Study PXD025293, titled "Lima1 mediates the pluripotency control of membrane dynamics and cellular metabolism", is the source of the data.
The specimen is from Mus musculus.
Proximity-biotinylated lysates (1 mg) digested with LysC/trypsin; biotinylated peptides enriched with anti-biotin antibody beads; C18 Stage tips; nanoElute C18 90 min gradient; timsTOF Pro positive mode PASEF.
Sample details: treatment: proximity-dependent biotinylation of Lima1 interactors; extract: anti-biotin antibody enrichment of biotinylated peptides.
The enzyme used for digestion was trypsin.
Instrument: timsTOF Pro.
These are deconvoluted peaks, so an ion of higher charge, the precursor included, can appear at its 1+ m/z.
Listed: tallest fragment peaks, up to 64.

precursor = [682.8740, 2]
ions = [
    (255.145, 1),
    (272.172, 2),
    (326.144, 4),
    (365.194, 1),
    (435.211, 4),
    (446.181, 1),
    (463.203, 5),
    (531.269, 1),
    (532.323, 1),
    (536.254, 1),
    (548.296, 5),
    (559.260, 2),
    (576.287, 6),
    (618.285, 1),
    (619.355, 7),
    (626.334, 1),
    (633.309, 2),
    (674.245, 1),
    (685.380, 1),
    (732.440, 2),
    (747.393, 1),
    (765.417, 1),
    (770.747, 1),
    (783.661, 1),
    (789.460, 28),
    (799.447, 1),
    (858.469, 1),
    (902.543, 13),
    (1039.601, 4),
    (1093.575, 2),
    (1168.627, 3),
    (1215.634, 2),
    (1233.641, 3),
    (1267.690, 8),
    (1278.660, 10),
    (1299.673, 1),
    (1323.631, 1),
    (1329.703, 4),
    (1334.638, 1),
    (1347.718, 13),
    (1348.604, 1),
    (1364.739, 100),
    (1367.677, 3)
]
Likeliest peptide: PNNHIGISFIPR
Est. probability: 99%
Mods: none
Elemental formula: C62H97N19O16
Monoisotopic mass: 1363.7361 Da
Precursor mass error: -1.9 ppm
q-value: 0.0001
Protein's organism: Mus musculus
Measured neutral mass: 1363.733 Da
Specificity: one end was not made by the enzyme
Order not shown by the fragments: F9-I10, P11-R12
Matched peaks: {"y2": 272.172, "y4": 532.323, "y5": 619.355, "y6": 732.440, "y7": 789.460, "y8": 902.543, "y9": 1039.601, "y11": 1267.690, "b3": 326.144, "b4": 463.203, "b5": 576.287, "b6": 633.309, "b10": 1093.575, "y2-NH3": 255.145, "b4-NH3": 446.181, "b5-NH3": 559.260, "a4": 435.211, "a5": 548.296, "parent": 1364.739, "NHI internal": 365.194}